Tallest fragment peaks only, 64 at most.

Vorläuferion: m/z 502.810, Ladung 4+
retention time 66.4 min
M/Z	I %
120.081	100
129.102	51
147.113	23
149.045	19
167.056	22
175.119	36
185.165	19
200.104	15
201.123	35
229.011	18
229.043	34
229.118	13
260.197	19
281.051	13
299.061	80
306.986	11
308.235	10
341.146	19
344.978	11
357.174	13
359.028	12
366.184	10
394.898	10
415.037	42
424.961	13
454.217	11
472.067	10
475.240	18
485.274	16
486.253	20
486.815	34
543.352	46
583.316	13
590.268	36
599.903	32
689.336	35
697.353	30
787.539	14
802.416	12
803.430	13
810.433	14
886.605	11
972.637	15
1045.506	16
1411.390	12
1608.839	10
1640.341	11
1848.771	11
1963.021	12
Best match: DLKPENLLLASKLKGAAVK
How sure: 90%
Modified residues: none
Molecular formula: C91H162N24O26
Theoretical neutral mass: 2007.2092 Da
Cleavages seen: 7 of 18
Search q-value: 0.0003
Source protein: Calcium/calmodulin-dependent protein kinase type II subunit alpha (CAMK2A, Q9UQM7)
Location: 135-153
Organism: Homo sapiens
Observed mass: 2007.211 Da
What each peak is:
129.102 y1-H2O
147.113 y1
200.104 int(GAA)
201.123 a2
229.118 b2
341.146 int(PEN)
486.815 y10++
543.352 y11++
583.316 b5
599.903 y12++
697.353 b6
810.433 b7
972.637 y10

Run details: Origin (species): Homo sapiens. The protein sample was treated with trypsin for digestion. Spectra were acquired by HCD fragmentation; the instrument was Orbitrap Eclipse.